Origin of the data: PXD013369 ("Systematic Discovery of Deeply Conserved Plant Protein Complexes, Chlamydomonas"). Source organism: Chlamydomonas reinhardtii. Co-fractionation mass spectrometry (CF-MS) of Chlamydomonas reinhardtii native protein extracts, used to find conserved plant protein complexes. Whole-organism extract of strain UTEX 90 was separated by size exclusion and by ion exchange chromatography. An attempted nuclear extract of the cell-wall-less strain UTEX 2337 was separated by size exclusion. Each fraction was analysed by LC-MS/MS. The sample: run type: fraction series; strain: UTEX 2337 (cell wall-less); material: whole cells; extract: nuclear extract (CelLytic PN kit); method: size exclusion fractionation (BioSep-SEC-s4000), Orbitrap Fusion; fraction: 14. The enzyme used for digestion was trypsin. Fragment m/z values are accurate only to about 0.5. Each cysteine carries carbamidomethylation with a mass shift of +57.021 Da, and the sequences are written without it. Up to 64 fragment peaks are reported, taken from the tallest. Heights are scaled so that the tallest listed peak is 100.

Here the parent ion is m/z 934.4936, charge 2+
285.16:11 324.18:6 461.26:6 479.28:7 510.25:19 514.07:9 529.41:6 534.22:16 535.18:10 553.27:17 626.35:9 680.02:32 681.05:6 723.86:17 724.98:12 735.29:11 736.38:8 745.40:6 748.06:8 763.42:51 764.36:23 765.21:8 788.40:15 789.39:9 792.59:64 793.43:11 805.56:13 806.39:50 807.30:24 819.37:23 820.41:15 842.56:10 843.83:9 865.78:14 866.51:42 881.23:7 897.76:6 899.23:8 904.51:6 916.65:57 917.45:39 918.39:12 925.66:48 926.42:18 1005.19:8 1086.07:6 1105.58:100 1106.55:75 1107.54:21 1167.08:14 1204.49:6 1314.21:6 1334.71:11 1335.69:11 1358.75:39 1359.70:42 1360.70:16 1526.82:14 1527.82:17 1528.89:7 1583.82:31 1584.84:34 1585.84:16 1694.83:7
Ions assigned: 534.22 = y4, 763.42 = y6 +TK, 1105.58 = y10, 1358.75 = y13 +PGV, 680.02 = y13^2+, 1526.82 = y15 +PA, 1583.82 = y16 +G, 792.59 = y16^2+, 285.16 = b2 +HF, 510.25 = b5 +GPA, 1334.71 = b14, 324.18 = b3-H2O, 735.29 = a8, 553.27 = y10^2+ or b12^2+, 925.66 = parent-H2O^2+, 764.36 = y6 M+1, 1106.55 = y10 M+1, 1335.69 = b14 M+1, 1584.84 = y16 M+1
Candidate: HFGPAPGVPGSTTKPYVR
Assignment confidence: very high
Chemical formula: C86H130N24O23
Monoisotopic mass: 1866.9741 Da
Explained intensity: 48%
Cleavages seen: 6 of 17
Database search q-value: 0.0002
Source protein: Large ribosomal subunit protein uL15/eL18 domain-containing protein (CHLRE_12g512600v5, A8IKZ2)
Location: 150-167
Taxon: Chlamydomonas reinhardtii
Residues the ladder does not order: H1-F2, P4-A5, P6-V8, P9-T12, T13-K14, P15-R18